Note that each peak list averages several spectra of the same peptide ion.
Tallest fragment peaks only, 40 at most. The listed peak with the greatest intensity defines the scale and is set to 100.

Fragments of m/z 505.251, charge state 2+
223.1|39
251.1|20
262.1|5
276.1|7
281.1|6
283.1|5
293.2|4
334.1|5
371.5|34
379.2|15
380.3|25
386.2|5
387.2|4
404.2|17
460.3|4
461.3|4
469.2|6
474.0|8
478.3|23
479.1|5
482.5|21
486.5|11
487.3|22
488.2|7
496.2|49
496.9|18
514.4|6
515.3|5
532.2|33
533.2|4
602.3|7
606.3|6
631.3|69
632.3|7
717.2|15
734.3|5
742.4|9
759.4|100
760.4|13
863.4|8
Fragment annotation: 759.4 y_6, 631.3 y_5, 496.2 parent-H2O^2, 223.1 a_2, 532.2 y_4, 380.3 y_6^2, 478.3 b_4, 251.1 b_2, 404.2 y_3, 379.2 b_3, 760.4 y_6 iso1, 742.4 y_6-NH3, 863.4 b_7, 276.1 y_2, 632.3 y_5 iso1, 606.3 b_5, 514.4 y_4-H2O, 386.2 y_3-H2O, 734.3 b_6, 479.1 b_4 iso1, 460.3 b_4-H2O, 533.2 y_4 iso1
Leading candidate: SYQVQQEK (confidence 0.99)
Mods: none | Molecular formula: C43H68N12O16 | Theoretical neutral mass: 1008.4876 Da | Matched intensity: 72% | Bonds covered: 6 of 7 | Source protein: L-type lectin-like domain-containing protein C126.08c (SPCC126.08c, O94401) | Protein positions: 298-305 | Taxon: Schizosaccharomyces pombe

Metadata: Source organism: Schizosaccharomyces pombe. How were the ions fragmented? By CID. Fragment tolerance: 0.5 m/z.